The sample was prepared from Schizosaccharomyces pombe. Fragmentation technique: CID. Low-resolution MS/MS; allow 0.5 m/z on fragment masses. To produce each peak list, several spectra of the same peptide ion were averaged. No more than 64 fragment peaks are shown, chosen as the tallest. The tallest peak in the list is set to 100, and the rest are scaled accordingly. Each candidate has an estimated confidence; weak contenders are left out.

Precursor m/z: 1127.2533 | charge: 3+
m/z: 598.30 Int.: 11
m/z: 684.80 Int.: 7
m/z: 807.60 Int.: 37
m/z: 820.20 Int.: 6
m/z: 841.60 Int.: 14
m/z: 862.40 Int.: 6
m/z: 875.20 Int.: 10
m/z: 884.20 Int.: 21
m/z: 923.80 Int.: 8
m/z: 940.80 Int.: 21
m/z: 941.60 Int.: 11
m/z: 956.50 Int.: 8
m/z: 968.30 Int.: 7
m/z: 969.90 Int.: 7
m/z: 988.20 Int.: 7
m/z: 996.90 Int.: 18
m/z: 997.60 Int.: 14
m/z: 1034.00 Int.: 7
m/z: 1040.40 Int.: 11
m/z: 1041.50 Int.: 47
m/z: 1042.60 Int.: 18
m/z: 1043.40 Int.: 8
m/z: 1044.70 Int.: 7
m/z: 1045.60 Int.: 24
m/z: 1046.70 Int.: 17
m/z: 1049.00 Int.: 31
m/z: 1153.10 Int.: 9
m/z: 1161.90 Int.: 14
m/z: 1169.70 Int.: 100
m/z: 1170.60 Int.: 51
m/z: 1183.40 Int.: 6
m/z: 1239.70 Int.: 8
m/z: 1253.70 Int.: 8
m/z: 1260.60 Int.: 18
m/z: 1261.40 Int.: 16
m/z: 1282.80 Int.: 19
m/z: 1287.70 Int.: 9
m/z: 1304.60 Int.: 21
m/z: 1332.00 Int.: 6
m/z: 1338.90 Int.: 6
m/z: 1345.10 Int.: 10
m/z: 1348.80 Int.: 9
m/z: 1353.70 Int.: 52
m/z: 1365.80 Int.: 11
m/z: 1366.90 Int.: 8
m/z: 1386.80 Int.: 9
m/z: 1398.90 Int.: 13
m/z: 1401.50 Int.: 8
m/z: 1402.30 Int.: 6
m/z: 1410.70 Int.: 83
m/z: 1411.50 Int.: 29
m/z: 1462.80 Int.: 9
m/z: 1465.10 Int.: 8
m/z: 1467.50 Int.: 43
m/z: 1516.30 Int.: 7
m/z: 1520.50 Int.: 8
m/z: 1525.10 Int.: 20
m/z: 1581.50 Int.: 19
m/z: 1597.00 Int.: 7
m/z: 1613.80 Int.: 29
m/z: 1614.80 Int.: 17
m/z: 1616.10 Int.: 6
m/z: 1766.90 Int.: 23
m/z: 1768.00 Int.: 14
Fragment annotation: y12 (1287.70), y15 (1613.80), y15^2 (807.60), y26^2 (1398.90), y27^2 (1462.80), b7 (841.60), b9 (1041.50), b10 (1169.70), b12 (1365.80), b15^2 (820.20), b16 (1766.90), b16^2 (884.20), b23^2 (1260.60), b24^2 (1304.60), b25^2 (1353.70), b26^2 (1410.70), b26^3 (940.80), b27^2 (1467.50), b28^2 (1525.10), b29^2 (1581.50), y16-H2O^2 (862.40), b16-H2O^2 (875.20), b26-H2O^2 (1401.50), b9 M+1 (1042.60), b10 M+1 (1170.60), b12 M+1 (1366.90), y15 M+1 (1614.80), b16 M+1 (1768.00)
Suggested sequence: DIINQTRSIQPVSDAQPNDSALRSVLNDLSI
Confidence: 99%
Mods: none
Elemental formula: C142H239N43O52
Matched intensity: 65%
Protein match: F-actin-capping protein subunit beta (acp2, Q9HGP5)
Residues: 238-268